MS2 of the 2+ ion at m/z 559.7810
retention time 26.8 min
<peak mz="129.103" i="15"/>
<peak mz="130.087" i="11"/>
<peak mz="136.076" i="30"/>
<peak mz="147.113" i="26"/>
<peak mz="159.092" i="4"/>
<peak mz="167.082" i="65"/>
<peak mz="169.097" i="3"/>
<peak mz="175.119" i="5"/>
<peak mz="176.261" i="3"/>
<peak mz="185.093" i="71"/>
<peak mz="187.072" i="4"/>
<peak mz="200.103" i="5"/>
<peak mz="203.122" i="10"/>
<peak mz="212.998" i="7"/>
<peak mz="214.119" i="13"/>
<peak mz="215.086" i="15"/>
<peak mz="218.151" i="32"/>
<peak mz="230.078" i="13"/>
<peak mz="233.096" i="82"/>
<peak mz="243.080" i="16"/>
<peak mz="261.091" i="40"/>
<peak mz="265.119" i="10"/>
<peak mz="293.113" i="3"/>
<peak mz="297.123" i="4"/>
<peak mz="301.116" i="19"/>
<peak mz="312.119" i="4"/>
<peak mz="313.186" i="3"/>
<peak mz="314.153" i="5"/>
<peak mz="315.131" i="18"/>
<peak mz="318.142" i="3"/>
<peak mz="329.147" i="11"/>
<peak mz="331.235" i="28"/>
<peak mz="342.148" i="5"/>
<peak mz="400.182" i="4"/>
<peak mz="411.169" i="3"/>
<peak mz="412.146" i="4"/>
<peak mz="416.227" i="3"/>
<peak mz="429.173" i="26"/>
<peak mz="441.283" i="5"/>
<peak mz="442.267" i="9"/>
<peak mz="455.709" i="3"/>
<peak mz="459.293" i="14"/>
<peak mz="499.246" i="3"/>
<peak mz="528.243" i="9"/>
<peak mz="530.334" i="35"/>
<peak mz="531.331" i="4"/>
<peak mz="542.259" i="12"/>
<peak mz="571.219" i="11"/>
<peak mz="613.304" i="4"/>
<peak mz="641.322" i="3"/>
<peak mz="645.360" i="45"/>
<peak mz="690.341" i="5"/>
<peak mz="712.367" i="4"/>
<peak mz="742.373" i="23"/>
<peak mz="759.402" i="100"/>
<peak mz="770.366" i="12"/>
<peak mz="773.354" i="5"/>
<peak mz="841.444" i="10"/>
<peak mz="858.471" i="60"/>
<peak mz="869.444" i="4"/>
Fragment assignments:
y1-H2O: 129.103
y1-NH3: 130.087
y1: 147.113
int. DA: 187.072
int. AQ: 200.103
int. VN: 214.119
y2: 218.151
int. ND: 230.078
a2: 233.096
b2-H2O: 243.080
b2: 261.091
int. NDA: 301.116
int. AQI: 313.186
int. DAQ: 315.131
int. VND: 329.147
y3: 331.235
b3-H2O: 342.148
int. VNDA: 400.182
int. NDAQ: 429.173
y4-H2O: 441.283
y4-NH3: 442.267
y4: 459.293
y5: 530.334
b5-H2O: 571.219
y6: 645.360
y7-NH3: 742.373
y7: 759.402
y8-NH3: 841.444
y8: 858.471
Match: EMVNDAQIAK - very high
PTMs: none; Measured neutral mass: 1117.547 Da; Residues the ladder does not order: E1-M2

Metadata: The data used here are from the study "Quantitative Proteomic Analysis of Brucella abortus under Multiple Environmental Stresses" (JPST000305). Organism: Brucella abortus. Recorded for this sample: strain: 104-M; material: cells. enzyme=trypsin. Spectra were acquired on Q Exactive.